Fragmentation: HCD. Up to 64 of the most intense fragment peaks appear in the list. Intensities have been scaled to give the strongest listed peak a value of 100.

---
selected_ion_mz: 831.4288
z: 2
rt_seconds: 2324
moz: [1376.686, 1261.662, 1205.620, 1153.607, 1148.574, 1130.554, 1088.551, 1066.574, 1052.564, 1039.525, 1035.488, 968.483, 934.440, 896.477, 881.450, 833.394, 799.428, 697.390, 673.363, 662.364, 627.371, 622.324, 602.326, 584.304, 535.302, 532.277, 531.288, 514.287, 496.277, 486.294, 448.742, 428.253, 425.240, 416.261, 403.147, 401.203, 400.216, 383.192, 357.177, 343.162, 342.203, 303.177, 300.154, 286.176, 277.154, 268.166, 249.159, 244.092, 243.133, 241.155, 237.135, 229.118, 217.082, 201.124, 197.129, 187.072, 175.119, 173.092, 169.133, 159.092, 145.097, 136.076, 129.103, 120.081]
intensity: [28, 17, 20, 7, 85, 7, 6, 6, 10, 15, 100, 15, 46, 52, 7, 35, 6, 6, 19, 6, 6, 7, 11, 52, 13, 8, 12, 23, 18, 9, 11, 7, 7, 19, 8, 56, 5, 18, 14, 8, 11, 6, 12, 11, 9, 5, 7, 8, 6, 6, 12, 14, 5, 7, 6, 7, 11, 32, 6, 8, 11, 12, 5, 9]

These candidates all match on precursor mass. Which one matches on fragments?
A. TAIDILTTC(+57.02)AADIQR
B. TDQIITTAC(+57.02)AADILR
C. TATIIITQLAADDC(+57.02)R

Result: A, TAIDILTTC(+57.02)AADIQR.

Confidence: secure, 99%
Interpreted peaks: y9 = 1035.488; y10 = 1148.574; b4 = 401.203; y8 = 934.440; y7 = 833.394; b2 = 173.092; y12 = 1376.686; b5 = 514.287; y3 = 416.261; y6 = 673.363; b5-H2O = 496.277; b4-H2O = 383.192; y11 = 1261.662; int. DIQ = 357.177; int. ID = 229.118; y4 = 531.288; int. AID = 300.154; y1 = 175.119; a2 = 145.097; int. IDI = 342.203; b3 = 286.176; y5 = 602.326; a5 = 486.294; y10-H2O = 1130.554; int. AD = 187.072; int. ID-CO = 201.124; y11-H2O++ = 622.324; b6 = 627.371; y2 = 303.177; b3-H2O = 268.166